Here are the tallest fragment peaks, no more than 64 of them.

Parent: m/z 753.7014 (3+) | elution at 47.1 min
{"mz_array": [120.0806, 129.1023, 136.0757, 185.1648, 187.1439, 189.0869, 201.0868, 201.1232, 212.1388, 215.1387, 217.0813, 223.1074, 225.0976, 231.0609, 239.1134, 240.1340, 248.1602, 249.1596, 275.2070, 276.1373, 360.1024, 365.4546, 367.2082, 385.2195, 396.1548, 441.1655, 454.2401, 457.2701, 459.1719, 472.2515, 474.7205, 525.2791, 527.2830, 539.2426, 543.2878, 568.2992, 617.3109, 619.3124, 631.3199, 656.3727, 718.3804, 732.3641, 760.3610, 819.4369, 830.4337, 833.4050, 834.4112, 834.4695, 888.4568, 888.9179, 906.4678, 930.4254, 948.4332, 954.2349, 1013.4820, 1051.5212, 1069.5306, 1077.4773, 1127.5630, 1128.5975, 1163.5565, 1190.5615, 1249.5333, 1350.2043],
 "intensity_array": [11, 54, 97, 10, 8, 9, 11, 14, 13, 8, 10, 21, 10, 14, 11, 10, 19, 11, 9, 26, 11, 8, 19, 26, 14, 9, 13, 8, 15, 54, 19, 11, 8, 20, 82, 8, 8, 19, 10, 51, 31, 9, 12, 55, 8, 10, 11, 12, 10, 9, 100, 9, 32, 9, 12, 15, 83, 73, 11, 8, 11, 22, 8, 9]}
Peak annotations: 248.16 y2, 385.22 y3, 472.25 y4, 543.29 y5, 656.37 y6, 819.44 y7, 906.47 y8, 1069.53 y9, 276.14 b2, 619.31 b5, 718.38 b6, 833.41 b7, 948.43 b8, 474.72 b8^2+, 1077.48 b9, 539.24 b9^2+, 1190.56 b10, 129.10 y1-18, 367.21 y3-18, 454.24 y4-18, 525.28 y5-18, 888.46 y8-18, 1051.52 y9-18, 212.14 b2-64, 930.43 b8-18, 1013.48 b9-64, 732.36 parent-64^3+, 187.14 internal-TI-28, 215.14 internal-TI, 225.10 internal-SH, 231.06 internal-DD, 239.11 internal-HT, 360.10 internal-DDE, 459.17 internal-EVDD, 136.08 Y immonium
Putative peptide: M(ox)KTIEVDDELYSYIASHTK, probability 99%
Elemental formula: C99H155N23O35S | Theoretical neutral mass: 2258.0777 Da | Precursor error: +2.1 ppm | Protein: Negative modulator of initiation of replication (seqA, P0AFY8)

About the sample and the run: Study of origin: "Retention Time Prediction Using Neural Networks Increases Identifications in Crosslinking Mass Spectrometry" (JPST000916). Sample origin: Escherichia coli. Experimental condition: material: Fanconi anaemia monoubiquitin ligase complex; extract: SCX fractionation; fraction: SCX 25 to 28. The protease here was trypsin. Recorded on Q Exactive.